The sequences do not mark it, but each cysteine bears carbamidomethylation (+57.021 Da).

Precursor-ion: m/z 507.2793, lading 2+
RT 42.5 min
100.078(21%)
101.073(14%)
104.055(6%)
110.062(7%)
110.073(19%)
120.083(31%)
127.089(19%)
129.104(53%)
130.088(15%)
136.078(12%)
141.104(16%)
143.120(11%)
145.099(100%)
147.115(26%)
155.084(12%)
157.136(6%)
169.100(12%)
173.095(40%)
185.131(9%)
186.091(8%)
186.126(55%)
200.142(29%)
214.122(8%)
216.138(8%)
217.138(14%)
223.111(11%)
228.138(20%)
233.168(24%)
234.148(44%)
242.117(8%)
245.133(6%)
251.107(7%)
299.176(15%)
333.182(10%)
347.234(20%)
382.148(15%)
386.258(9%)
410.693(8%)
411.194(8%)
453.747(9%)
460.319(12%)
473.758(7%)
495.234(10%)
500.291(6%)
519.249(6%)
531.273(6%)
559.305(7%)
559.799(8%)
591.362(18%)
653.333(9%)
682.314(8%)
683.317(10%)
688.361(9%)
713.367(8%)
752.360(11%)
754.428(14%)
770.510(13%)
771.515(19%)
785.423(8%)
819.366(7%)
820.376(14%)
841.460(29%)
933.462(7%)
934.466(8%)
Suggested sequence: ATSYMILSK
Chance of being right: 0.99
PTMs: none; Elemental formula: C45H76N10O14S; Calculated mass: 1012.5263 Da; Matched intensity: 43%; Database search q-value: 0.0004; Precursor neutral mass: 1012.544 Da
Explained peaks:
104.055 → imm(M)
129.104 → y1-H2O
130.088 → y1-NH3
136.078 → imm(Y)
145.099 → a2
147.115 → y1
155.084 → b2-H2O
173.095 → b2
216.138 → y2-H2O
234.148 → y2
242.117 → b3-H2O
347.234 → y3
382.148 → internal SYM
460.319 → y4
495.234 → internal SYMI
591.362 → y5
754.428 → y6
841.460 → y7

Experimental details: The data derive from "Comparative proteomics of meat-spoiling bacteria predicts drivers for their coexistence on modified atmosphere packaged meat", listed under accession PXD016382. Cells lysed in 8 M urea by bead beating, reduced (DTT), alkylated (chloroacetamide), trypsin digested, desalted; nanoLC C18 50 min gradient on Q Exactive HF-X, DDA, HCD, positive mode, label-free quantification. Sample details: material: bacterial cells; medium: meat simulation medium; time: exponential growth phase. The proteins underwent trypsin digestion. Instrument: Q Exactive HF-X; fragmentation: HCD.